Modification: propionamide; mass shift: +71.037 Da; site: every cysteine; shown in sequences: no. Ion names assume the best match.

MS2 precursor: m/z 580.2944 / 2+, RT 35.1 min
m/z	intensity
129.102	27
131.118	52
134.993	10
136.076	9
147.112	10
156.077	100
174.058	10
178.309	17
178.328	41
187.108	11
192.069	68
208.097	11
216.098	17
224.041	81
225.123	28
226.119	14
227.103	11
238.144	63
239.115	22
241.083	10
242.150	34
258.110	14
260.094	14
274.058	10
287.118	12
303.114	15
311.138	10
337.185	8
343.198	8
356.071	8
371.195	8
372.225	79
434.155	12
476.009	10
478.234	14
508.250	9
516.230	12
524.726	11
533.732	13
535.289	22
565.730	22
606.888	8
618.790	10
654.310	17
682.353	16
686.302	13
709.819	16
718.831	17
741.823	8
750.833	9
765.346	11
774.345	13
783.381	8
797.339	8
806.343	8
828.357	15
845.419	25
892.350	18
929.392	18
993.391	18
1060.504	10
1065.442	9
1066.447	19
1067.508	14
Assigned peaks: 147.112 (y1 +K); 372.225 (y3 +PQ); 535.289 (y4 +Y); 682.353 (y5 +F); 845.419 (y6 +Y); 1060.504 (y8 +SQ); 187.108 (b2 +VS); 478.234 (b4 +QY); 129.102 (y1-H2O); 136.076 (imm(Y))
Peptide call: VSQYFYPQK (prob. 99%)
Monoisotopic mass: 1158.5710 Da
Intensity explained: 18%
Bonds covered: 7 of 8
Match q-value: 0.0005
Measured neutral mass: 1158.574 Da
Residues whose order the peaks leave open: P7-Q8

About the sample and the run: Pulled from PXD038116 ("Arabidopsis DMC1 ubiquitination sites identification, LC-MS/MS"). The study asks how the meiotic recombinase DMC1 of Arabidopsis is ubiquitinated and degraded. Recombinant DMC1 expressed in and purified from E. coli was ubiquitinated in vitro and analysed by LC-MS/MS to map ubiquitinated lysines. Experimental condition: organism: Arabidopsis thaliana; material: recombinant DMC1 protein purified from Escherichia coli; treatment: in vitro ubiquitination assay. Digestion protease: trypsin. The instrument used was Orbitrap Fusion Lumos.